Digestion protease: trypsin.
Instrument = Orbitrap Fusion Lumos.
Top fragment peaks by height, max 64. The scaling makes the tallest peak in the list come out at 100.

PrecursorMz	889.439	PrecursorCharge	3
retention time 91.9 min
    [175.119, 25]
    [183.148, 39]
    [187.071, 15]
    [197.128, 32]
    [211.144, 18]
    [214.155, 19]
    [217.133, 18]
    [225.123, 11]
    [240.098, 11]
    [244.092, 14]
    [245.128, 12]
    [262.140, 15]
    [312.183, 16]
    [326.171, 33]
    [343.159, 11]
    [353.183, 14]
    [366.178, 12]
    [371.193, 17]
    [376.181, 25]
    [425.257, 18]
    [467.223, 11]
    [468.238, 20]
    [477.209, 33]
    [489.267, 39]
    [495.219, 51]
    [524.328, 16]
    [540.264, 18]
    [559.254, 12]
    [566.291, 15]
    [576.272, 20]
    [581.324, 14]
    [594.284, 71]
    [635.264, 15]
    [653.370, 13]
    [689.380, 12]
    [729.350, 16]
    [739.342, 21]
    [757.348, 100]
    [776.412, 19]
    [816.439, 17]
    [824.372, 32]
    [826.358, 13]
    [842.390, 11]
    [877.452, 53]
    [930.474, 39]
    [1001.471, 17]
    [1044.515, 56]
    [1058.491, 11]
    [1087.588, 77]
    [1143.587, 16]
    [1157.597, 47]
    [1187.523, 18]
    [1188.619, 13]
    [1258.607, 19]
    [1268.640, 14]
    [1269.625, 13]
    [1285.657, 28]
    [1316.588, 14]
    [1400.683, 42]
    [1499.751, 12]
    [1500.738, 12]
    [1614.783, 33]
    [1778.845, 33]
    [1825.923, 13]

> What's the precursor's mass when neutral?
2665.295 Da, obtained as 3 × (m/z − 1.00728).

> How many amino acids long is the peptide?
Its length is 23 residues.

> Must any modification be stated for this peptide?
Nope.

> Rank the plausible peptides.
EVEHVYPFGEQYTPLTSSIINDK
P(correct): 99%
Close rivals: none close

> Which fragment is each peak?
262.14 (y2); 343.16 (internal IND); 366.18 (internal VEH); 376.18 (y3); 467.22 (a4); 477.21 (b4-H2O); 489.27 (y4); 495.22 (b4); 566.29 (a5); 576.27 (b5-H2O); 594.28 (b5); 689.38 (y6); 729.35 (a6); 739.34 (b6-H2O); 757.35 (b6); 776.41 (y7); 877.45 (y8); 1001.47 (b8); 1058.49 (b9); 1087.59 (y10); 1187.52 (b10)

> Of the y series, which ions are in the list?
y2, y3, y4, y6, y7, y8 and y10.

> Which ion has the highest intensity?
m/z 757.348, ion b6, the first 6 residues (EVEHVY), charge 1+.